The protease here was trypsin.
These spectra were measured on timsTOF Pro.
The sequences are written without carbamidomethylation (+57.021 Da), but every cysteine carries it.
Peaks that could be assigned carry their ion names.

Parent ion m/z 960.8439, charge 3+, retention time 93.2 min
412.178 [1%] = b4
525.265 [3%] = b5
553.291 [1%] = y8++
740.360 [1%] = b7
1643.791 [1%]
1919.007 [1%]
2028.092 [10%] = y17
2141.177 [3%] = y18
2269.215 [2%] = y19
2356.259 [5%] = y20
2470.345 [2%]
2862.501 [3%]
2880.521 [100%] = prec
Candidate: APNELSQLPTLDGVIQVKPWDYLQR (90%)
Theoretical neutral mass: 2879.5181 Da
Share of listed intensity explained: 95%
Bond coverage: 6 of 24
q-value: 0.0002
Precursor neutral mass: 2879.510 Da